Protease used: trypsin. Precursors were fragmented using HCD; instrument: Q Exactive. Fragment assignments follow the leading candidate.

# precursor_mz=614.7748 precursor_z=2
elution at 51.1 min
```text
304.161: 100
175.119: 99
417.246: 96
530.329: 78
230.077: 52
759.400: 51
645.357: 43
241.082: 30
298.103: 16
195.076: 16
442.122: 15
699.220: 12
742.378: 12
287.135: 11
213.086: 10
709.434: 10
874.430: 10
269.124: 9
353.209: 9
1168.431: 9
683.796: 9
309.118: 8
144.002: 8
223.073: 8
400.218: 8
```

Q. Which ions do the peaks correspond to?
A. 175.12 (y1 +R), 304.16 (y2 +E), 417.25 (y3 +I), 530.33 (y4 +L), 645.36 (y5 +D), 759.40 (y6 +N), 874.43 (y7 +D), 241.08 (b2 +[Gln->pyro-Glu]-QE), 298.10 (b3 +G), 699.22 (b7), 287.14 (y2-NH3), 400.22 (y3-NH3), 742.38 (y6-NH3), 223.07 (b2-H2O), 213.09 (a2), 230.08 (internal DN)

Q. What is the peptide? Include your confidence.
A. [Gln->pyro-Glu]-QEGGDNDLIER - firm

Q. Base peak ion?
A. The ion y2 gives the peak at m/z 304.161; it corresponds to the last 2 residues (ER), charge 1+.